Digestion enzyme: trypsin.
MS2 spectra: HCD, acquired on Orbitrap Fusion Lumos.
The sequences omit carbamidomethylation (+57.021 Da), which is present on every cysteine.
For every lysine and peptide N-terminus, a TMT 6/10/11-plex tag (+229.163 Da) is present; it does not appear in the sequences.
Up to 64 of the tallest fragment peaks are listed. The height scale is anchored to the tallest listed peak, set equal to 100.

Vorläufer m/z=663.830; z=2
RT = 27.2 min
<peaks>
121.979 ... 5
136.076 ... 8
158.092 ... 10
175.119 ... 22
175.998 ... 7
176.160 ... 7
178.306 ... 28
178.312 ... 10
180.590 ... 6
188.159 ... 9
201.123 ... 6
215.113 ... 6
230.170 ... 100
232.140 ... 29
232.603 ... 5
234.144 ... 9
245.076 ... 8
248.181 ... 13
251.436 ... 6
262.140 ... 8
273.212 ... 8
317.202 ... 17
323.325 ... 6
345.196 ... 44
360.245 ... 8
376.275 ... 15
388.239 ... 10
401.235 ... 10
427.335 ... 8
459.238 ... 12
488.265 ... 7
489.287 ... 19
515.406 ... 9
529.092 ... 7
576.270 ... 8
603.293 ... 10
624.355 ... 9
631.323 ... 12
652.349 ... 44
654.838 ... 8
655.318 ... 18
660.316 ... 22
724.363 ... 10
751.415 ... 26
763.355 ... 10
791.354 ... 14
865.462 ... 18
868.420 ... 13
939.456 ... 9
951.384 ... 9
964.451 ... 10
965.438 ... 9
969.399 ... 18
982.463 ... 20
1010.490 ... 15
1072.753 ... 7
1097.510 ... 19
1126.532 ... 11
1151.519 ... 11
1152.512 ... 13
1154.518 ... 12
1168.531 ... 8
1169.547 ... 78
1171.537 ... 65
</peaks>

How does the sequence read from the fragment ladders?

Precursor m/z 663.830 at 2+ works out to 1325.645 Da neutral mass.

From a start of water plus a proton (19.018), the y ions read from the C-terminal end:
y1 376.275: +357.257 = K(+229.16)
y 724.363: +348.088 = unidentified residues
y 868.420: +144.057 = a gap that may be G + S (this step gives no order)
y 982.463: +114.043 = N
The last y ion falls 344.19 short of MH+, which corresponds to D with the terminal +229.16

b series, read from the N-terminus, beginning at a proton (1.007):
b1 345.196: +344.189 = D with the terminal +229.16
b2 459.238: +114.042 = N
b4 603.293: +144.055 = a gap that may be G + S (this step gives no order)
b5 660.316: +57.023 = G
b6 791.354: +131.038 = M
b7 951.384: +160.030 = C(+57.02)
Difference between MH+ less water and the last b ion: 357.26 = K(+229.16)

These steps get as far as DN<144.055>GMCK, leaving the gaps open.

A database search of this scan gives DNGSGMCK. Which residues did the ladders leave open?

GS weighs 144.053, for the gap of 144.055.
Whole peptide: calculated 1325.647 Da, measured 1325.645.

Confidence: 0.99
Annotated peaks: y1+ 376.275, y4+ 724.363, y6+ 868.420, y7+ 982.463, b1+ 345.196, b2+ 459.238, b4+ 603.293, b5+ 660.316, b6+ 791.354, b7+ 951.384, y7-H2O+ 964.451, y7-NH3+ 965.438, a1+ 317.202, a3+ 488.265, a6+ 763.355, prec-NH3++ 655.318, whole tag 230.170